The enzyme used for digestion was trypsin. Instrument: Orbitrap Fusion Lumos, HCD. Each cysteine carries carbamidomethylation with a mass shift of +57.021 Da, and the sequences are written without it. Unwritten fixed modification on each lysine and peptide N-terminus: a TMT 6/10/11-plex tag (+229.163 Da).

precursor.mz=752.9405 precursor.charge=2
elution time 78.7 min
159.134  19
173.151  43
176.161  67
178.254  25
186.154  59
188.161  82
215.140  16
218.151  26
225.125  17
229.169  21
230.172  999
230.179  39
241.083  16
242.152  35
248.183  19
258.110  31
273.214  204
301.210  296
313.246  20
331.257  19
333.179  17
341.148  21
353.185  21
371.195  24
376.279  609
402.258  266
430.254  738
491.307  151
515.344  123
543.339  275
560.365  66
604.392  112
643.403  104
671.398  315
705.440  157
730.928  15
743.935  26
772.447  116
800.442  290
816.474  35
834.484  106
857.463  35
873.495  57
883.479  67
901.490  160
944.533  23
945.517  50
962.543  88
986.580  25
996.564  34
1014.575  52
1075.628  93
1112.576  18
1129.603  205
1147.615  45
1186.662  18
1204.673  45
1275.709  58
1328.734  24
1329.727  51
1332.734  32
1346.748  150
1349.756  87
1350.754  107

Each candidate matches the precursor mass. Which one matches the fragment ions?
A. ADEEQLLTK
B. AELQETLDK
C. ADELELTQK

The answer is B.

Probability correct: 99%
Ions assigned: tag ion = 230.172, b2 = 430.254, y1 = 376.279, b4 = 671.398, b1 = 301.210, b5 = 800.442, b3 = 543.339, a2 = 402.258, b8 = 1129.603, a1 = 273.214, b6 = 901.490, y4 = 705.440, y2 = 491.307, a3 = 515.344, a5 = 772.447, y3 = 604.392, y5 = 834.484, a4 = 643.403, y7 = 1075.628, y6 = 962.543, b6-H2O = 883.479, a6 = 873.495, b7 = 1014.575, y6-NH3 = 945.517, y8 = 1204.673, internal LQ = 242.152, y5-H2O = 816.474, b7-H2O = 996.564, internal QE = 258.110, precursor-H2O^2 = 743.935, a7 = 986.580, internal ELQ = 371.195, y6-H2O = 944.533, internal ELQ-H2O = 353.185, b8-NH3 = 1112.576, y8-H2O = 1186.662, internal TL = 215.140